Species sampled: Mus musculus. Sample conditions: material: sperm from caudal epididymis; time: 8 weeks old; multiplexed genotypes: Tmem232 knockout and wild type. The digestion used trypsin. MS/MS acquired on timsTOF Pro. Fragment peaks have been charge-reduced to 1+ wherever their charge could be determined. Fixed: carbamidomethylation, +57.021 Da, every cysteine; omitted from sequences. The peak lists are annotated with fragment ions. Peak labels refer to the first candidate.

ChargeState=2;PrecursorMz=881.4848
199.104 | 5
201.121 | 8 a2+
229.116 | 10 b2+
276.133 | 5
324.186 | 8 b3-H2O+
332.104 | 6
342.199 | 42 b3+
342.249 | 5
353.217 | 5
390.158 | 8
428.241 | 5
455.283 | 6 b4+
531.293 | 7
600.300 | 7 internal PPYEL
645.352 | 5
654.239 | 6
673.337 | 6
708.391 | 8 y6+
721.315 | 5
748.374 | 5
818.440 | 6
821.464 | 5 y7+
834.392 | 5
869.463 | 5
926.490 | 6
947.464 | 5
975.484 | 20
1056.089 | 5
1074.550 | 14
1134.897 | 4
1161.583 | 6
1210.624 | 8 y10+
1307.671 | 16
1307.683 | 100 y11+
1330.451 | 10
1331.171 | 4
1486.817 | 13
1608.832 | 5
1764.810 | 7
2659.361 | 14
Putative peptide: EVLIPPYELFEVVSK, probability 90%
PTMs: none
Monoisotopic mass: 1760.9600 Da
Backbone bonds with an ion: 6 of 14
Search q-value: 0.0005
From protein: Ecto-ADP-ribosyltransferase 4 (Art4, Q9CRA0)
Position in protein: 223-237
Precursor neutral mass: 1760.955 Da
Residues the ladder does not order: E1-V2, P6-E8, F10-K15